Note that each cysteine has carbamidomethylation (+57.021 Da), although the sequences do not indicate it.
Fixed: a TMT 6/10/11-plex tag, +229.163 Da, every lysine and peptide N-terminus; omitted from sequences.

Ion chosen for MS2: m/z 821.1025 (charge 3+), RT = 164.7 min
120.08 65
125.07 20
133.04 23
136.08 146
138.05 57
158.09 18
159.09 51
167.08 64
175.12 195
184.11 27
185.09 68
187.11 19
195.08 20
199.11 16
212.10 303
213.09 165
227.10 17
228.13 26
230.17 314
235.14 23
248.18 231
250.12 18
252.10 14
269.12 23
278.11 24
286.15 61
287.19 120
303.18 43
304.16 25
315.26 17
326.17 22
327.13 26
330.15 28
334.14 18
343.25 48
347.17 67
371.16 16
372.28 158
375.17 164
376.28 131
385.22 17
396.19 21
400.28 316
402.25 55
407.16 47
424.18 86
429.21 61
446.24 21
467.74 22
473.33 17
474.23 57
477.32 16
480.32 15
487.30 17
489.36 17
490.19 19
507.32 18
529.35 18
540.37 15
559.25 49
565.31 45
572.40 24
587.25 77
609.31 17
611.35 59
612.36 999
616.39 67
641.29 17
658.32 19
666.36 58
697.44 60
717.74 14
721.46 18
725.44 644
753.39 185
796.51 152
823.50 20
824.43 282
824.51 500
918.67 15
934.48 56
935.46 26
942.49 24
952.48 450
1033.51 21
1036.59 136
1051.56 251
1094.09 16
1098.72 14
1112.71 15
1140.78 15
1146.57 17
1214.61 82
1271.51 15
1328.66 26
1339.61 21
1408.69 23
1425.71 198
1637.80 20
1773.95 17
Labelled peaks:
- y1, 175.12
- y2, 303.18
- y3, 402.25
- y4, 565.31
- y5, 666.36
- y6, 753.39
- y7, 824.43
- y8, 952.48
- y9, 1051.56
- y10, 1214.61
- y11, 1328.66
- y12, 1425.71
- y14, 1637.80
- b1, 287.19
- b2, 400.28
- b4, 612.36
- b5, 725.44
- b6, 824.51
- b8, 1036.59
- y1-NH3, 158.09
- y2-NH3, 286.15
- y3-NH3, 385.22
- y8-H2O, 934.48
- y8-NH3, 935.46
- y8-H2O^2, 467.74
- y12-NH3, 1408.69
- a2, 372.28
- a5, 697.44
- a6, 796.51
- int PN-CO, 184.11
- int PD-CO, 185.09
- int PN, 212.10
- int PD, 213.09
- int VQ, 228.13
- int NY-CO, 250.12
- int NY, 278.11
- int LPD, 326.17
- int DPN, 327.13
- int PNY, 375.17
- int PDPN, 424.18
- int PNYV, 474.23
- int DPNY, 490.19
- int PDPNY, 587.25
- imm. Y, 136.08
- intact tag, 230.17
Interpretation: GLPDLVPDPNYVQASTYVQR, 99%
Mods: only the fixed ones; Chemical formula: C108[13C]4H174N27[15N]O34; Monoisotopic mass: 2460.2852 Da; Intensity explained: 79%; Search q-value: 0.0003; Source protein: Lysyl oxidase homolog 1 (LOXL1, Q08397); Residues: 368-387; Species: Homo sapiens; Precursor neutral mass: 2460.286 Da; Order not fixed by the main ion series: P3-D4, P7-D8

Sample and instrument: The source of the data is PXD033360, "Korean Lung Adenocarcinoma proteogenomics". Species sampled: Homo sapiens. Sample details: material: lung tissue; clinical group: never-smoker lung adenocarcinoma without EGFR or ALK alteration; extract: tryptic peptides, high-pH reversed-phase fraction, global proteome; fraction: 21. Proteins were digested with trypsin. MS instrument: Q Exactive | fragmentation: HCD.